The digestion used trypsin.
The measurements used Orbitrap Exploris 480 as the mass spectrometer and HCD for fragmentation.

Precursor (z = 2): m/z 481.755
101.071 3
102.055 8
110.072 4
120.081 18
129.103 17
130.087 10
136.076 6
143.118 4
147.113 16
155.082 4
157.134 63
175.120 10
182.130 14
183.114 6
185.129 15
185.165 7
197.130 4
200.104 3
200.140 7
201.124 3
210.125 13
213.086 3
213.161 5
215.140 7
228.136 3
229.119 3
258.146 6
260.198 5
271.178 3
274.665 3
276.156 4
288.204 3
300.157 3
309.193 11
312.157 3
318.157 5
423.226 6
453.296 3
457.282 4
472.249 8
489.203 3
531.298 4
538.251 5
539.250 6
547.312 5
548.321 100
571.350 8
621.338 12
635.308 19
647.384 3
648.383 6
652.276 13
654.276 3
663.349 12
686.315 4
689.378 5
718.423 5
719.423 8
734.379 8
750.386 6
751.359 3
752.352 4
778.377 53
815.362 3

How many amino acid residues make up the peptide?
8 residues long.

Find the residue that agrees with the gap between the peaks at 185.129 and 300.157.
The interval measures 115.028 and matches aspartate (D), residue mass 115.027.

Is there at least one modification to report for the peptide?
No, there is none to report.

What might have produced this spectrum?
AIDDPYIR (99%)

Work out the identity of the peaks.
175.120: y1 | 288.204: y2 | 548.321: y4 | 274.665: y4^2 | 663.349: y5 | 778.377: y6 | 185.129: b2 | 300.157: b3 | 271.178: y2-NH3 | 531.298: y4-NH3 | 157.134: a2 | 201.124: internal-ID-CO | 213.086: internal-DP | 229.119: internal-ID | 136.076: imm(Y)